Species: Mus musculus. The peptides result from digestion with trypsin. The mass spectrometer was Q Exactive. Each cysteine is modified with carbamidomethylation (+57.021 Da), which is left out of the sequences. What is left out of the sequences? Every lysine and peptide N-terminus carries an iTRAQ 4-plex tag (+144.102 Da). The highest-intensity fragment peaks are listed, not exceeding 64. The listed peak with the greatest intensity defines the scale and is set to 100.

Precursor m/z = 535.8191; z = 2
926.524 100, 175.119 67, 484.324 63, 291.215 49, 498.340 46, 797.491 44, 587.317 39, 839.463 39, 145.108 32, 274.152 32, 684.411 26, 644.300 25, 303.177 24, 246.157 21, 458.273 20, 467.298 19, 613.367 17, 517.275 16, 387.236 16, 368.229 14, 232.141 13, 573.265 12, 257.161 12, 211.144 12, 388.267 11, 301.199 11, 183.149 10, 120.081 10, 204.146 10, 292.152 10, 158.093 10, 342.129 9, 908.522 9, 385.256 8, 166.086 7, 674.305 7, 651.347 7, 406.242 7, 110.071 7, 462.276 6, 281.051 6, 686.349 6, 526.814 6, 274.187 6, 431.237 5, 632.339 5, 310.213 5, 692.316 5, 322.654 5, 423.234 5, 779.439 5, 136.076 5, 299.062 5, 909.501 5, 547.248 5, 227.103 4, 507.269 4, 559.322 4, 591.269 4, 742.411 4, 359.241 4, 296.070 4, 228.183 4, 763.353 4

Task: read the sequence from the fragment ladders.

Taking the precursor at m/z 535.8191 with its charge of 2+, we get a neutral mass of 1069.624 Da.

Start at 19.018 (water plus a proton) and follow the y series from the C-terminus:
y1 175.119: +156.101 = R
y2 274.187: +99.068 = V
y4 484.324: +210.137 = a gap that may be L/I + P (this step gives no order)
y5 613.367: +129.043 = E
y6 684.411: +71.044 = A
y7 797.491: +113.080 = L/I
Beyond the last y ion, up to the whole peptide (MH+): 273.14 = E with the terminal +144.10

In the b series, reading runs from the N-terminus and begins at a proton (1.007):
b1 274.152: +273.145 = E with the terminal +144.10
b2 387.236: +113.084 = L/I
b3 458.273: +71.037 = A
b4 587.317: +129.044 = E

Combined: ELAE<210.137>VR. These steps give only the mass of each gap. Leu and Ile weigh the same, so both are written L.

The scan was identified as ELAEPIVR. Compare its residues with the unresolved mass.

PI weighs 210.137, for the gap of 210.137.
Calculated mass 1069.625 Da; observed 1069.624 Da.

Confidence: confident
Annotation:
y1 +R 175.119
y2 +V 274.187
y4 +PI 484.324
y5 +E 613.367
y6 +A 684.411
y7 +L 797.491
b1 +E 274.152
b2 +L 387.236
b3 +A 458.273
b4 +E 587.317
y1-NH3 158.093
y2-NH3 257.161
y4-NH3 467.298
b6-H2O 779.439
a1 246.157
a2 359.241
a4 559.322
precursor-H2O++ 526.814
internal PI-CO 183.149
internal PI 211.144
internal EP 227.103
internal PIV 310.213
cleaved tag 145.108